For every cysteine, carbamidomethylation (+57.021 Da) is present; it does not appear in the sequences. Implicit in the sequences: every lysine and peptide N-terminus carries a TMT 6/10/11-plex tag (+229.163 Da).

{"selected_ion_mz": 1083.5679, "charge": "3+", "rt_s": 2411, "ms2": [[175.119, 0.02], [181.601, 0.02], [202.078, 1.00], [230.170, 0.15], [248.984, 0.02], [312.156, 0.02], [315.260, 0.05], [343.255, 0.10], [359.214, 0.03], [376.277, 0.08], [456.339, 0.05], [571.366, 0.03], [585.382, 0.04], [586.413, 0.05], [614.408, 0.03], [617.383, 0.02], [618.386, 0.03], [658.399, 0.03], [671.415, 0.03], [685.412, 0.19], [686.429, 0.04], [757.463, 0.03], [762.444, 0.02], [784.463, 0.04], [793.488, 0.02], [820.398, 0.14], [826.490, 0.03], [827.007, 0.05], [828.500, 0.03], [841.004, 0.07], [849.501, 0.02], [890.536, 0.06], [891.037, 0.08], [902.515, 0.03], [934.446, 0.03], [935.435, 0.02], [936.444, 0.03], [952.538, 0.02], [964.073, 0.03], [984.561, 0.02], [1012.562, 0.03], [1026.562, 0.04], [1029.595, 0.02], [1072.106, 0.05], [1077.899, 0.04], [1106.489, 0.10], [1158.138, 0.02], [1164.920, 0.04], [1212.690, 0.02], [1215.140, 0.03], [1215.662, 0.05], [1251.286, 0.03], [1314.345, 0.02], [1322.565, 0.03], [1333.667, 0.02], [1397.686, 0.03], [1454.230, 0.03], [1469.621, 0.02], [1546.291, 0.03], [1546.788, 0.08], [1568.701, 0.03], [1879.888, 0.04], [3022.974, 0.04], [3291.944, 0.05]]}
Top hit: LIETYYKPTLVFTDGNN(deam)GEMVASAR - 75%; alternatively LIETYYKPTLVFTDGN(deam)NGEMVASAR - 20%
Localization is not certain.
Neutral mass: 3247.682 Da
Annotation for the leading candidate: 175.119 (y1) | 230.170 (tag ion) | 315.260 (a1) | 343.255 (b1) | 456.339 (b2) | 585.382 (b3) | 618.386 (int. YKP) | 685.412 (b7 2+) | 686.429 (b4) | 784.463 (b9 2+) | 820.398 (y8) | 841.004 (b10 2+) | 849.501 (b5) | 890.536 (b11 2+) | 891.037 (b11 2+ 13C) | 935.435 (y9) | 936.444 (y9 13C) | 964.073 (b12 2+) | 984.561 (a6) | 1012.562 (b6) | 1072.106 (b14 2+) | 1077.899 (p-NH3 3+) | 1106.489 (y11) | 1322.565 (y13) | 1469.621 (y14) | 1568.701 (y15) | 1879.888 (y18)

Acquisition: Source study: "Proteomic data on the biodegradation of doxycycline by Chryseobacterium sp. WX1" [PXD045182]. Organism of origin: Chryseobacterium sp. P567. The proteins underwent trypsin digestion. The measurements used Orbitrap Exploris 480 as the mass spectrometer and HCD for fragmentation.